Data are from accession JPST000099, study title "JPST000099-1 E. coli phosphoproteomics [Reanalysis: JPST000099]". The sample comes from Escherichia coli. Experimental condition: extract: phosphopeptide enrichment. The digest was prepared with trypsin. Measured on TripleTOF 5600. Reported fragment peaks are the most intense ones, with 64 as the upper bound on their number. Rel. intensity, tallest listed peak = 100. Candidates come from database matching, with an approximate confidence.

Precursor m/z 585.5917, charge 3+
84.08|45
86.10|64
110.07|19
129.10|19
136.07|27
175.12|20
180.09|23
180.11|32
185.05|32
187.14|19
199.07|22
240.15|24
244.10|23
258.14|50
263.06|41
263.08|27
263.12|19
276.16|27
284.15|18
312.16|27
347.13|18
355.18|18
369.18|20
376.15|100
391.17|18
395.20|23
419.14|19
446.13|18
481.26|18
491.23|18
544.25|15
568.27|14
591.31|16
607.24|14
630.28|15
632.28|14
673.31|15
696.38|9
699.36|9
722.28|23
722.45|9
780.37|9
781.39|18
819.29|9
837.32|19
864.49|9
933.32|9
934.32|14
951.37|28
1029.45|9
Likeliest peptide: LM[+15.9949]DLTTLNDDDTDEK - 90%
PTMs: oxidation on M2
Elemental formula: C70H115N17O33S
Theoretical neutral mass: 1753.7564 Da
Precursor error: -1.8 ppm
Matched intensity: 36%
Backbone bonds with an ion: 5 of 14
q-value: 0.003
Protein match: Deoxyribose-phosphate aldolase (deoC, Q8XB36)
Residues: 14-28
Protein's organism: Escherichia coli
Neutral mass: 1753.753 Da
Residues the ladder does not order: L1-D3, L4-L7, D10-D13, E14-K15
Explained peaks:
84.08|45 "K-NH3 immonium"
86.10|64 "L/I immonium"
110.07|19 "?"
129.10|19 "?"
136.07|27 "?"
175.12|20 "?"
180.09|23 "?"
180.11|32 "?"
185.05|32 "?"
187.14|19 "?"
199.07|22 "?"
240.15|24 "?"
244.10|23 "?"
258.14|50 "y2-H2O"
263.06|41 "?"
263.08|27 "?"
263.12|19 "?"
276.16|27 "y2"
284.15|18 "?"
312.16|27 "b3-CH4SO"
347.13|18 "?"
355.18|18 "?"
369.18|20 "?"
376.15|100 "b3"
391.17|18 "?"
395.20|23 "?"
419.14|19 "?"
446.13|18 "?"
481.26|18 "?"
491.23|18 "?"
544.25|15 "?"
568.27|14 "?"
591.31|16 "?"
607.24|14 "?"
630.28|15 "?"
632.28|14 "?"
673.31|15 "?"
696.38|9 "?"
699.36|9 "?"
722.28|23 "y6"
722.45|9 "?"
780.37|9 "?"
781.39|18 "?"
819.29|9 "y7-H2O"
837.32|19 "y7"
864.49|9 "?"
933.32|9 "?"
934.32|14 "y8-NH3"
951.37|28 "y8"
1029.45|9 "?"